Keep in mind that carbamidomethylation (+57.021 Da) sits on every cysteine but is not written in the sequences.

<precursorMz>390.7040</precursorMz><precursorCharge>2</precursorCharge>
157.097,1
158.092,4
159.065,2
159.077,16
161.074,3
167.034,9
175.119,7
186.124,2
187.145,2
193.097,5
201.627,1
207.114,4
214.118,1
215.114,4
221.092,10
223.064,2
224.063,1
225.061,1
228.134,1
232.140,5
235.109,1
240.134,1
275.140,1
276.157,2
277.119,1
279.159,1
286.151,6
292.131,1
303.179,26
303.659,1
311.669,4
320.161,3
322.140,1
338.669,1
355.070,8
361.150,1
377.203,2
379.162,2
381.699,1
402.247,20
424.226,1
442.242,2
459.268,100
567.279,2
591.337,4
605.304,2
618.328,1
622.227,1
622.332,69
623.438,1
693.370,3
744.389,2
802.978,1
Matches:
1) SAYGVAGR, 99%
Modifications: none
Formula: C33H53N11O11
Calculated mass: 779.3926 Da
Mass error: +1.1 ppm
Matched intensity: 85%
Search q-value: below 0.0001
Observed mass: 779.393 Da
Stretches of unproven order: none
Peaks accounted for: 459.268 [y5]; 622.332 [y6]; 303.179 [y3]; 402.247 [y4]; 159.077 [b2]; 221.092 [YG internal]; 175.119 [y1]; 286.151 [y3-NH3]; 193.097 [YG-CO internal]; 232.140 [y2]; 158.092 [y1-NH3]; 215.114 [y2-NH3]; 311.669 [y6++]; 207.114 [AY-CO internal]; 693.370 [y7]; 320.161 [YGV internal]; 442.242 [y5-NH3]; 379.162 [b4]; 605.304 [y6-NH3]; 235.109 [AY internal]; 322.140 [b3]; 361.150 [b4-H2O]; 228.134 [GVA internal]; 201.627 [y4++]; 157.097 [GV internal]; 381.699 [precursor-H2O++]; 292.131 [AYG internal]

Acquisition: The sample is from Aquifex aeolicus. Recorded for this sample: strain: VF5; material: cells; medium: SME mineral medium with H2/CO2 and thiosulfate; time: late exponential phase; extract: soluble fraction. Digested with trypsin. Mass spectrometer Q Exactive, fragmentation HCD.